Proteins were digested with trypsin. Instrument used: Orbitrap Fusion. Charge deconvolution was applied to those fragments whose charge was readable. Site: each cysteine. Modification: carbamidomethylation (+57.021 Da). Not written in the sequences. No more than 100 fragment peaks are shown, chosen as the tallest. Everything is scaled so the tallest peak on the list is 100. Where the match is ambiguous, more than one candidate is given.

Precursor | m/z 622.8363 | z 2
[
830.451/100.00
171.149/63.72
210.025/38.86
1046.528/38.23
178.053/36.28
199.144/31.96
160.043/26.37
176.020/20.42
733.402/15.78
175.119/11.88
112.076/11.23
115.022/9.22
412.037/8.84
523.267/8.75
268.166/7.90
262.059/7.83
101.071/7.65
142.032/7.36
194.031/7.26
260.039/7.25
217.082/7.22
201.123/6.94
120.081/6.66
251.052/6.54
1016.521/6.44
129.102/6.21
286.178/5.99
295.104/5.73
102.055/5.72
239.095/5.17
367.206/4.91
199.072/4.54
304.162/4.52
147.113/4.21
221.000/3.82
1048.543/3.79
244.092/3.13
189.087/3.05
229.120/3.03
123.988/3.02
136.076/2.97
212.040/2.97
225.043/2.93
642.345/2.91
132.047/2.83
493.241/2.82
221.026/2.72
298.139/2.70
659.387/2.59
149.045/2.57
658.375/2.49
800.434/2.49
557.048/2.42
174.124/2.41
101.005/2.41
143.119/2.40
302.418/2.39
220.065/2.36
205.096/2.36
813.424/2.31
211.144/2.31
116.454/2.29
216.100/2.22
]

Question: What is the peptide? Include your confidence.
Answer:
#1 VVSEPPLYANR (99%)

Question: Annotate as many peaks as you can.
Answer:
y1 +R 175.119
y4 +YAN 523.267
y6 +PL 733.402
y6++ 367.206
y7 +P 830.451
y9 +SE 1046.528
b2 +VV 199.144
b3 +S 286.178
y7-NH3 813.424
b3-H2O 268.166
a2 171.149
int(SE-CO) 189.087
int(SE-H2O) 199.072
int(PL) 211.144
int(SE) 217.082
immonium E 102.055
immonium Y 136.076

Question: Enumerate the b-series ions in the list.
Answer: b2 and b3.

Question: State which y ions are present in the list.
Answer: y1, y4, y6, y7 and y9.